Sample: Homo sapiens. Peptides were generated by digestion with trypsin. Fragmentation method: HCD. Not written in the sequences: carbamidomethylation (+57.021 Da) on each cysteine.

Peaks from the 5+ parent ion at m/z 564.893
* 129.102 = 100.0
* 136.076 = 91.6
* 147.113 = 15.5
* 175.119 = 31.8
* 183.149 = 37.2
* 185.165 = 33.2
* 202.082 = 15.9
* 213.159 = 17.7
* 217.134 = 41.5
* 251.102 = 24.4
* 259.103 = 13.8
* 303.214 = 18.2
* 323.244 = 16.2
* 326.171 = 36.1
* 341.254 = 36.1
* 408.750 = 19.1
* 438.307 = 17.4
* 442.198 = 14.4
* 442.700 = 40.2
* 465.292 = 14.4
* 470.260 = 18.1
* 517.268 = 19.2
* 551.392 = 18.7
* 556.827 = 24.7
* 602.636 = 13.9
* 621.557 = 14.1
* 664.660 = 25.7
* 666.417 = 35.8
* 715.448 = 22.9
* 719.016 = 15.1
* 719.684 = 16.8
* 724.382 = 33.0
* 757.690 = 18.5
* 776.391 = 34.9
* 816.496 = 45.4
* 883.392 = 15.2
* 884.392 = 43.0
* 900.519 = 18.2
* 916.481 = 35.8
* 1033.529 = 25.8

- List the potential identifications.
  KLVPLDYGEDDKNATKGTVNTEEKR
Chance of being right: 99%

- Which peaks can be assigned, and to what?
  imm Y at 136.076, b_3 at 341.254, y_8(3+) at 326.171, b_6 at 666.417, y_6 at 776.391, internal LV-28 at 185.165, y_13(2+) at 724.382, y_1 at 175.119, y_9 at 1033.529, y_18(3+) at 664.660, y_9(2+) at 517.268, b_5 at 551.392, y_2 at 303.214, internal LV at 213.159, b_4 at 438.307, b_3-18 at 323.244, y_19(3+) at 719.016, y_16(3+) at 602.636

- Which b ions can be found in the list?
  b3, b4, b5 and b6.

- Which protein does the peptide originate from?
  RNA-binding protein 25 (RBM25, P49756), residues 711 to 735.